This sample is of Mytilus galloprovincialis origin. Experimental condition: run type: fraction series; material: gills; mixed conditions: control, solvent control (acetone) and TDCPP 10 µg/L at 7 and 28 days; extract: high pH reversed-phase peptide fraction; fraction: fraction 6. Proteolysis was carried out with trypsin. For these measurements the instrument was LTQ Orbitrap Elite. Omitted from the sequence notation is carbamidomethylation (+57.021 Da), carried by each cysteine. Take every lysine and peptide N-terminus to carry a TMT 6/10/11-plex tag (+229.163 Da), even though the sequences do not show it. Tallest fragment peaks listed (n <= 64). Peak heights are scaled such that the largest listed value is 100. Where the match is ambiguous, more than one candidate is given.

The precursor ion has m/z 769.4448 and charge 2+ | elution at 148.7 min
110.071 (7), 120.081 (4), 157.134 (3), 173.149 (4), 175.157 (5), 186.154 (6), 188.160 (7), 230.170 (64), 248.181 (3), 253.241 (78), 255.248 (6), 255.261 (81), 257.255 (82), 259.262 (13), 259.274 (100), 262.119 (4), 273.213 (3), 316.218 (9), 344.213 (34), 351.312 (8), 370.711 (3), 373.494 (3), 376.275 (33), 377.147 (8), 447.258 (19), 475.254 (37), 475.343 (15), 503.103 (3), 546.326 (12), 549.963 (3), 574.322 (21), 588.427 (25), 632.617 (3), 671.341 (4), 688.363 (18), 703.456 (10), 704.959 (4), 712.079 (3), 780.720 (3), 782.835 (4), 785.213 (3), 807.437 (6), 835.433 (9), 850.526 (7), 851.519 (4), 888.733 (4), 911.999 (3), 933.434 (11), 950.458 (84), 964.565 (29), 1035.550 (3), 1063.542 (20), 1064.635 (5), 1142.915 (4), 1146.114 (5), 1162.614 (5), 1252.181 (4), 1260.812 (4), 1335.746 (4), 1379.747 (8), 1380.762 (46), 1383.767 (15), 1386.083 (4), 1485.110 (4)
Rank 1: NMVNFDLVK
How sure: 99%
Chemical formula: C64[13C]8H118N14[15N]2O18S
Calculated mass: 1536.8740 Da
Matched intensity: 47%
Bond coverage: 8 of 8
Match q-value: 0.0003
Protein match: Plastin-3 (MGAL_10B016256, A0A8B6C763)
Order taken from the database: none
Ion assignments:
mz,ion
376.28,y1
475.34,y2
588.43,y3
703.46,y4
850.53,y5
964.57,y6
344.21,b1
475.25,b2
574.32,b3
688.36,b4
835.43,b5
950.46,b6
1063.54,b7
1162.61,b8
671.34,b4-NH3
933.43,b6-NH3
316.22,a1
447.26,a2
546.33,a3
807.44,a5
1035.55,a7
377.15,internal NFD
120.08,immonium F
230.17,tag ion